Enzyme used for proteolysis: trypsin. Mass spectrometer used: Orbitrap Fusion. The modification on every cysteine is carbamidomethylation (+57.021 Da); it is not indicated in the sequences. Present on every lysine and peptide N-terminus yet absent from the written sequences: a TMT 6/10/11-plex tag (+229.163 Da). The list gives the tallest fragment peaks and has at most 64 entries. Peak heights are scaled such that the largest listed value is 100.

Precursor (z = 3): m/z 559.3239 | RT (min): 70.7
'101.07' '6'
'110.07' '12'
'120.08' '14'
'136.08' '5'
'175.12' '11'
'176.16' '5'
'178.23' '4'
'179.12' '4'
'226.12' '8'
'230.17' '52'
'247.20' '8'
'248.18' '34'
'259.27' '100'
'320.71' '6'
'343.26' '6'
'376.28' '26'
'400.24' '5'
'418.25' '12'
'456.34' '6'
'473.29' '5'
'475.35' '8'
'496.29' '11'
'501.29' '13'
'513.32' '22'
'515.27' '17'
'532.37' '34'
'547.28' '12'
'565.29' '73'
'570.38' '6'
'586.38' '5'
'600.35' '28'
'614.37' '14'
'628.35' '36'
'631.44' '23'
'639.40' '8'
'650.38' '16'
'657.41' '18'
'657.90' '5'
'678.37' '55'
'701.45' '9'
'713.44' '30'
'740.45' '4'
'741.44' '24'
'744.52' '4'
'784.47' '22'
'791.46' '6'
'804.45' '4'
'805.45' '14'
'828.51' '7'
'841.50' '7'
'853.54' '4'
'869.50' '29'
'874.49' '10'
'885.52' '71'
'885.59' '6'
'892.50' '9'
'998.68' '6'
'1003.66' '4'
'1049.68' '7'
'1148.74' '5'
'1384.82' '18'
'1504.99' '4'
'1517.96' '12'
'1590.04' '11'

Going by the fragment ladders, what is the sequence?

Precursor: m/z 559.3239; charge: 3+; neutral mass: 1674.950 Da.

Stepping through the y ions from the C-terminus, beginning from water plus a proton (19.018):
y1 175.12: +156.10 = R
y? 513.32: +338.20 = a gap, left open
y? 600.35: +87.03 = S
y? 713.44: +113.09 = L/I
y? 784.47: +71.03 = A
y? 885.52: +101.05 = T
MH+ - last y ion: 790.44 = a gap, left open

b ladder as read from the N-terminus, with a proton (1.007) as the base:
b2 418.25: +417.24 = a gap consistent with G + M, or S + T, after taking off the terminal +229.16
b3 565.29: +147.04 = M(+15.99)
b4 678.37: +113.08 = L/I
b5 791.46: +113.09 = L/I
b6 892.50: +101.04 = T

What the steps support is [417.24 Da]M[+15.9949]LLTALS[338.20 Da]R; they leave the rest open. L is written for L/I.

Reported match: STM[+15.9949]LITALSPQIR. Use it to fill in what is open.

Gap 417.24 -> [+229.1629]-ST (417.243)
Gap 338.20 -> PQI (338.195)
Peptide mass: 1674.954 Da (calculated).

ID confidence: 99%
What each peak is:
175.12  y1
513.32  y4
600.35  y5
713.44  y6
784.47  y7
885.52  y8
418.25  b2
565.29  b3
678.37  b4
791.46  b5
892.50  b6
496.29  y4-NH3
400.24  b2-H2O
501.29  b3-CH4SO
547.28  b3-H2O
614.37  b4-CH4SO
828.51  b6-CH4SO
874.49  b6-H2O
650.38  a4
101.07  imm Q
230.17  tag ion